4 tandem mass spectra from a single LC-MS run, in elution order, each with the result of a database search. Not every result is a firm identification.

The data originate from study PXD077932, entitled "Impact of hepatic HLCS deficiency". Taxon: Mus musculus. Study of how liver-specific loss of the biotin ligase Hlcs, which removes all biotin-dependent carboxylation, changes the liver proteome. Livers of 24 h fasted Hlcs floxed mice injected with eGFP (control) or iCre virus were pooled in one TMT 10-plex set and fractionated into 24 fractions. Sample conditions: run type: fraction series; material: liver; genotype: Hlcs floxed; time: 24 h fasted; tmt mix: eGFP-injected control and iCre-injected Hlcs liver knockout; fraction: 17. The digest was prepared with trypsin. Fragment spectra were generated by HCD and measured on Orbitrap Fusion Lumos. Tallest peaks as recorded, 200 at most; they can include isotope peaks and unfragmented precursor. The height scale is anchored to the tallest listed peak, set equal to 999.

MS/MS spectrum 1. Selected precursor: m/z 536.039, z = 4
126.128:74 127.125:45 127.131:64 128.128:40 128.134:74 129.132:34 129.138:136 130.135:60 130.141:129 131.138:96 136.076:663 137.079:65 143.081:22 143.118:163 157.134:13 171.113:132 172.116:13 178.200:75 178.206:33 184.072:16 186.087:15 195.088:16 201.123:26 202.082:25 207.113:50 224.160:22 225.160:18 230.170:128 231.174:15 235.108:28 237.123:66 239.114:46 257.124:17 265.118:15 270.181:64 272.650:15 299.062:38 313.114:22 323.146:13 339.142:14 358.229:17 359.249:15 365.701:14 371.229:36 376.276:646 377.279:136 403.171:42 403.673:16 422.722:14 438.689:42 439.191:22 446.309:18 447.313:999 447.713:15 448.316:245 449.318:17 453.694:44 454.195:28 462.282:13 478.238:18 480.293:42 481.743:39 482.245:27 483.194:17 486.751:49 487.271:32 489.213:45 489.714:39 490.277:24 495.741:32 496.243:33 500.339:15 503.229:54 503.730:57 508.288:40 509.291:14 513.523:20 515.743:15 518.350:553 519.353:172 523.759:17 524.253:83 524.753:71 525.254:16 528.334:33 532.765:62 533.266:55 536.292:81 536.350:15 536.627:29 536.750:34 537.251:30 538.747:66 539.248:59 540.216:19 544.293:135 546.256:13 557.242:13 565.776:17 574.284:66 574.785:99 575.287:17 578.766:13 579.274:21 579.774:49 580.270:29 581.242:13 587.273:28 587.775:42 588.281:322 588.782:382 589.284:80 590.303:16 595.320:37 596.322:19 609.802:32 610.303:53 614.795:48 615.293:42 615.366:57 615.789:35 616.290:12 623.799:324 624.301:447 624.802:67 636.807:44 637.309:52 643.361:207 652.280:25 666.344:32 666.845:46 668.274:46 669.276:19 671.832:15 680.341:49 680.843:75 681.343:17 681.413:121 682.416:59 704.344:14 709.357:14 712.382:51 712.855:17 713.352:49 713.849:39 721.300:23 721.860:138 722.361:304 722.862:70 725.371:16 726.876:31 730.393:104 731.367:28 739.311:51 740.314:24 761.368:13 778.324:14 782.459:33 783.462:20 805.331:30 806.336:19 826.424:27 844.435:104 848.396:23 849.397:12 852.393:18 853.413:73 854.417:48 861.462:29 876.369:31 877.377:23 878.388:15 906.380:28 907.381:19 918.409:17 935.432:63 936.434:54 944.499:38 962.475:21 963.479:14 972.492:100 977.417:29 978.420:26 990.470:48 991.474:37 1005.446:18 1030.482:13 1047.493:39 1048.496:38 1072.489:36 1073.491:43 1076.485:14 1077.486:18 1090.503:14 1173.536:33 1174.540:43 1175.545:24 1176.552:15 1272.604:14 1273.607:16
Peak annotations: 376.276 [y1], 447.313 [y2], 224.160 [y2(2+)], 518.350 [y3], 681.413 [y4], 782.459 [y5], 730.393 [y12(2+)], 487.271 [y12(3+)], 171.113 [b2], 270.181 [b3], 371.229 [b4], 508.288 [b5], 595.320 [b6], 853.413 [b9], 990.470 [b10], 495.741 [b10(2+)], 1047.493 [b11], 524.253 [b11(2+)], 588.281 [b12(2+)], 623.799 [b13(2+)], 680.341 [b14(2+)], 359.249 [y1-NH3], 500.339 [y3-H2O], 490.277 [b5-H2O], 515.743 [b11-NH3(2+)], 579.274 [b12-H2O(2+)], 614.795 [b13-H2O(2+)], 671.832 [b14-NH3(2+)], 721.860 [b15-H2O(2+)], 143.118 [a2], 480.293 [a5], 962.475 [a10], 143.081 [int(AA)], 186.087 [int(GQ)], 195.088 [int(HG)], 201.123 [int(VT)], 207.113 [int(YA-CO)], 235.108 [int(YA)], 237.123 [int(TY-CO)], 239.114 [int(TH)], 257.124 [int(GQA)], 265.118 [int(TY)], 323.146 [int(HGQ)], 136.076 [Imm-Y], 230.170 [intact tag], 126.128 [tag reporter], 127.125 [tag reporter], 127.131 [tag reporter], 128.128 [tag reporter], 128.134 [tag reporter], 129.132 [tag reporter], 129.138 [tag reporter], 130.135 [tag reporter], 130.141 [tag reporter], 131.138 [tag reporter], 137.079 [Imm-Y M+1], 172.116 [b2 M+1], 231.174 [intact tag M+1], 377.279 [y1 M+1], 448.316 [y2 M+1], 449.318 [y2 M+2], 496.243 [b10(2+) M+1], 509.291 [b5 M+1], 519.353 [y3 M+1], 524.753 [b11(2+) M+1], 525.254 [b11(2+) M+2], 588.782 [b12(2+) M+1], 589.284 [b12(2+) M+2], 596.322 [b6 M+1], 615.293 [b13-H2O(2+) M+1], 615.789 [b13-H2O(2+) M+2], 616.290 [b13-H2O(2+) M+3], 624.301 [b13(2+) M+1], 624.802 [b13(2+) M+2], 680.843 [b14(2+) M+1], 681.343 [b14(2+) M+2], 682.416 [y4 M+1], 783.462 [y5 M+1], 854.417 [b9 M+1], 963.479 [a10 M+1], 991.474 [b10 M+1], 1048.496 [b11 M+1]
Assignment: AVVTHSSGNHGQALTYAAK(tmt)
Chance of being right: 99%
Mods: a TMT 6/10/11-plex tag on K19
Bond coverage: 16 of 18
Source protein: Serine racemase (Srr, Q9QZX7)
Order not fixed by the main ion series: A1-V2, G8-N9

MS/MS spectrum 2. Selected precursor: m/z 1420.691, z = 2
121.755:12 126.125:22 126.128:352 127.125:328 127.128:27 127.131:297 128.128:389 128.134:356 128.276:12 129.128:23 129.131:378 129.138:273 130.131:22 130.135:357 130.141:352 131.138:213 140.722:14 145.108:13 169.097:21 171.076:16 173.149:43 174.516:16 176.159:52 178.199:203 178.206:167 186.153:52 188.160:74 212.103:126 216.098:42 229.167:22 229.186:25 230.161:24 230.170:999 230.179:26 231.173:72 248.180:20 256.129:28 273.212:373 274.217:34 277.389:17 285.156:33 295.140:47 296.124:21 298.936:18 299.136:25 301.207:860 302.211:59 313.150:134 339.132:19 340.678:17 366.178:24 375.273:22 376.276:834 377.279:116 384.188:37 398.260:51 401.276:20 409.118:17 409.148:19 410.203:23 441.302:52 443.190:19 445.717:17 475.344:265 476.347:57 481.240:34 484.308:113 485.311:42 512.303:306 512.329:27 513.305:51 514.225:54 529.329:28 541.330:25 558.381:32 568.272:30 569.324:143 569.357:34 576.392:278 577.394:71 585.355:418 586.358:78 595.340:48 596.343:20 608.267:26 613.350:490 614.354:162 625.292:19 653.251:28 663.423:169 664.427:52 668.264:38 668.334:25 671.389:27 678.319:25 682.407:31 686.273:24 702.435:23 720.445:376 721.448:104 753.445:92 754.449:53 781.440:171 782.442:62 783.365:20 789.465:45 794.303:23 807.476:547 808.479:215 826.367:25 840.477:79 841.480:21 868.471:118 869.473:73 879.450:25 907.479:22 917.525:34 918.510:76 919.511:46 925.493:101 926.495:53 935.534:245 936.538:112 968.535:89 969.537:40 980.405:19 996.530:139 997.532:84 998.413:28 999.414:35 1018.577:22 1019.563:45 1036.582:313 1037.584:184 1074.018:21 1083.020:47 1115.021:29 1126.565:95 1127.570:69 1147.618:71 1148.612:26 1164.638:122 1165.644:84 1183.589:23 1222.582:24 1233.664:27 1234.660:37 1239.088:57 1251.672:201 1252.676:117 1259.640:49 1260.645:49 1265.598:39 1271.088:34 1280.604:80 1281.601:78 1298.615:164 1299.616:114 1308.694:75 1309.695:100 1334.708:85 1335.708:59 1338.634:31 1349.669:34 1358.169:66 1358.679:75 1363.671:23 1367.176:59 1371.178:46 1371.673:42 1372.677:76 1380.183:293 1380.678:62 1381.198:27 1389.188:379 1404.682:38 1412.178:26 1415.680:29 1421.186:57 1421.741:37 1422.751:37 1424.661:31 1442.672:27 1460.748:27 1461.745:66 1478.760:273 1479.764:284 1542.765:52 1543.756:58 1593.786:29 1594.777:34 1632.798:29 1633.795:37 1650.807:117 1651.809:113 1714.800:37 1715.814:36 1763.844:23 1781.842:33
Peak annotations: -
Assignment: no reliable match

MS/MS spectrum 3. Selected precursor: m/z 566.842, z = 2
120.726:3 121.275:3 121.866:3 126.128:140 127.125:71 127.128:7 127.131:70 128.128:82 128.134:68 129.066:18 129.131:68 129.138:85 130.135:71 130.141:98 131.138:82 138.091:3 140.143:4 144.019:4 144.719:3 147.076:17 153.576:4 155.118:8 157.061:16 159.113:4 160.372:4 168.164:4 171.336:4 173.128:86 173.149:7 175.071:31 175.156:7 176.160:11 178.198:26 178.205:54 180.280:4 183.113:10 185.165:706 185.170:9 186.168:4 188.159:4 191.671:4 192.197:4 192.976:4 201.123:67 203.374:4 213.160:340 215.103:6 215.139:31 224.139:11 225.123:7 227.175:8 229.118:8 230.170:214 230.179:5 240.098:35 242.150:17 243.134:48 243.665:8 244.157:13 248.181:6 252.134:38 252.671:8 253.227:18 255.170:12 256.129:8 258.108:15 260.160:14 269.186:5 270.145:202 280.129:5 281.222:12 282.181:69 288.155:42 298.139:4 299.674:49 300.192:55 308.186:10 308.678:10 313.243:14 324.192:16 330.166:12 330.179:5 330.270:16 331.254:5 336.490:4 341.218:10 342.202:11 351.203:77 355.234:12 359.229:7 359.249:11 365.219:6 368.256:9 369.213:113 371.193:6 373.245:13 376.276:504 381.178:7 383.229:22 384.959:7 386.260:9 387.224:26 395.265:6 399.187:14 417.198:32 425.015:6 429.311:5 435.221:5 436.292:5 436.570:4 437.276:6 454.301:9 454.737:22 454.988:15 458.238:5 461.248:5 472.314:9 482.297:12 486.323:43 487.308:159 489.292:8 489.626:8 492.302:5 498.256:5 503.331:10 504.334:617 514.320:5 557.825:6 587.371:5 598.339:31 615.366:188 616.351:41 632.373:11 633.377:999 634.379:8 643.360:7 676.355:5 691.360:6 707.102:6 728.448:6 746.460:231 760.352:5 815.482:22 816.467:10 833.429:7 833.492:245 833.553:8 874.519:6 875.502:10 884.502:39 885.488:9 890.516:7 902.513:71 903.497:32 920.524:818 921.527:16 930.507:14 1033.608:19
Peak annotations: 376.276 [y1], 504.334 [y2], 633.377 [y3], 746.460 [y4], 833.492 [y5], 920.524 [y6], 1033.608 [y7], 213.160 [b2], 300.192 [b3], 387.224 [b4], 359.249 [y1-NH3], 486.323 [y2-H2O], 487.308 [y2-NH3], 615.366 [y3-H2O], 616.351 [y3-NH3], 728.448 [y4-H2O], 365.219 [y4-NH3(2+)], 815.482 [y5-H2O], 816.467 [y5-NH3], 902.513 [y6-H2O], 903.497 [y6-NH3], 282.181 [b3-H2O], 369.213 [b4-H2O], 482.297 [b5-H2O], 185.165 [a2], 359.229 [a4], 147.076 [int(SS-CO)], 157.061 [int(SS-H2O)], 173.128 [int(IS-CO)], 175.071 [int(SS)], 183.113 [int(IS-H2O)], 201.123 [int(IS)], 215.139 [int(IE-CO)], 225.123 [int(IE-H2O)], 240.098 [int(EQ-H2O)], 243.134 [int(IE)], 258.108 [int(EQ)], 270.145 [int(ISS-H2O)], 288.155 [int(ISS)], 330.166 [int(SIE)], 371.193 [int(IEQ)], 417.198 [int(SSIE)], 230.170 [intact tag], 126.128 [tag reporter], 127.125 [tag reporter], 127.128 [tag reporter], 127.131 [tag reporter], 128.128 [tag reporter], 128.134 [tag reporter], 129.131 [tag reporter], 129.138 [tag reporter], 130.135 [tag reporter], 130.141 [tag reporter], 131.138 [tag reporter], 186.168 [a2 M+1], 634.379 [y3 M+1], 921.527 [y6 M+1]
Assignment: VISSIEQK(tmt)
Chance of being right: 98%
Mods: a TMT 6/10/11-plex tag on K8
Bond coverage: 7 of 7
Order not fixed by the main ion series: none

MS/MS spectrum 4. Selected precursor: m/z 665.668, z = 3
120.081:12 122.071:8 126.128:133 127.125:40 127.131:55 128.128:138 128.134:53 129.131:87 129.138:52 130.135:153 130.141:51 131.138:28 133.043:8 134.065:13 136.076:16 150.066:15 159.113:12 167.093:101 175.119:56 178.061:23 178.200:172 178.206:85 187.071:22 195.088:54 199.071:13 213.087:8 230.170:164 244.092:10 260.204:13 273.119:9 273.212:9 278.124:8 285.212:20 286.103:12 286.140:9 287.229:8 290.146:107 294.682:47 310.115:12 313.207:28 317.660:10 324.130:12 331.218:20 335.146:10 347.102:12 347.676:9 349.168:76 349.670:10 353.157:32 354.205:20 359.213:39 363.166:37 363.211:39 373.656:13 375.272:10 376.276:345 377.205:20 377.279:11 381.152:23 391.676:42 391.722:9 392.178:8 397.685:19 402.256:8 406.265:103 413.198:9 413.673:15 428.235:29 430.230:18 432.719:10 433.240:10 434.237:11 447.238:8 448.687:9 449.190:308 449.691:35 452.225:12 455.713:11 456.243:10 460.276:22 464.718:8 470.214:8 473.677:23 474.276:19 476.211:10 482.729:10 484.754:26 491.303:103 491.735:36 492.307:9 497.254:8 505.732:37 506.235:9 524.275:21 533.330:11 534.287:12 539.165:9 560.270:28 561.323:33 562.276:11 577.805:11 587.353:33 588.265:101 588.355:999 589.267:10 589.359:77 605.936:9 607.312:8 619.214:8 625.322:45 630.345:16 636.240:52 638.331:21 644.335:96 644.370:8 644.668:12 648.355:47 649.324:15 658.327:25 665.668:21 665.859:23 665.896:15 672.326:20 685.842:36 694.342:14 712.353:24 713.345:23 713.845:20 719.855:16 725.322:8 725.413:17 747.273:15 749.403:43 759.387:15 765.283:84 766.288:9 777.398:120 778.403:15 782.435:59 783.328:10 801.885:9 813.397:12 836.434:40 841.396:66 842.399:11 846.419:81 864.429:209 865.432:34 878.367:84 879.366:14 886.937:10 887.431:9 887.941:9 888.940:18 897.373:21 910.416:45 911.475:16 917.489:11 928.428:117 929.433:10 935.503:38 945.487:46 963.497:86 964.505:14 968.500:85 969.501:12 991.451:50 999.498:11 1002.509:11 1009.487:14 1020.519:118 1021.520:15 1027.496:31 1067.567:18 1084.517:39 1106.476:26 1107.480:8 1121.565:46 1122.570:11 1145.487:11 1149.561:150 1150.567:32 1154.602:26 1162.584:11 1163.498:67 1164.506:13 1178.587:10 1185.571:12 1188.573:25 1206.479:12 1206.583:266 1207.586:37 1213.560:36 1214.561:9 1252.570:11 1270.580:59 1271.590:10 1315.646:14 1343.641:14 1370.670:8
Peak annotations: 376.276 [y1], 491.303 [y2], 588.355 [y3], 294.682 [y3(2+)], 725.413 [y4], 363.211 [y4(2+)], 782.435 [y5], 391.722 [y5(2+)], 911.475 [y6], 456.243 [y6(2+)], 968.500 [y7], 484.754 [y7(2+)], 1067.567 [y8], 534.287 [y8(2+)], 1154.602 [y9], 577.805 [y9(2+)], 1370.670 [y11], 685.842 [y11(2+)], 377.205 [b1], 524.275 [b2], 625.322 [b3], 712.353 [b4], 841.396 [b5], 928.428 [b6], 1027.496 [b7], 1084.517 [b8], 1213.560 [b9], 1270.580 [b10], 474.276 [y2-NH3], 354.205 [y4-H2O(2+)], 447.238 [y6-H2O(2+)], 460.276 [b2-CH4SO], 561.323 [b3-CH4SO], 607.312 [b3-H2O], 648.355 [b4-CH4SO], 694.342 [b4-H2O], 777.398 [b5-CH4SO], 864.429 [b6-CH4SO], 910.416 [b6-H2O], 963.497 [b7-CH4SO], 1009.487 [b7-H2O], 1020.519 [b8-CH4SO], 1149.561 [b9-CH4SO], 1206.583 [b10-CH4SO], 1252.570 [b10-H2O], 1343.641 [b11-CH4SO], 813.397 [a5], 999.498 [a7], 1185.571 [a9], 644.335 [precursor-CH4SO(3+)], 665.668 [precursor(3+)], 244.092 [int(GEG)], 286.140 [int(VGE)], 324.130 [int(EGH)], 381.152 [int(GEGH)], 120.081 [Imm-F], 230.170 [intact tag], 126.128 [tag reporter], 127.125 [tag reporter], 127.131 [tag reporter], 128.128 [tag reporter], 128.134 [tag reporter], 129.131 [tag reporter], 129.138 [tag reporter], 130.135 [tag reporter], 130.141 [tag reporter], 131.138 [tag reporter], 377.279 [y1 M+1], 492.307 [y2 M+1], 589.359 [y3 M+1], 644.668 [precursor-CH4SO(3+) M+1], 778.403 [b5-CH4SO M+1], 842.399 [b5 M+1], 865.432 [b6-CH4SO M+1], 929.433 [b6 M+1], 964.505 [b7-CH4SO M+1], 969.501 [y7 M+1], 1021.520 [b8-CH4SO M+1], 1150.567 [b9-CH4SO M+1], 1207.586 [b10-CH4SO M+1], 1214.561 [b9 M+1], 1271.590 [b10 M+1]
Assignment: (tmt)-M(ox)FTSESVGEGHPDK(tmt)
Chance of being right: 99%
Mods: a TMT 6/10/11-plex tag on the N-terminus, oxidation on M1 and a TMT 6/10/11-plex tag on K14
Bond coverage: 13 of 13
Source protein: S-adenosylmethionine synthase isoform type-1 (Mat1a, Q91X83)
Cleavage: one end was not made by the enzyme
Order not fixed by the main ion series: none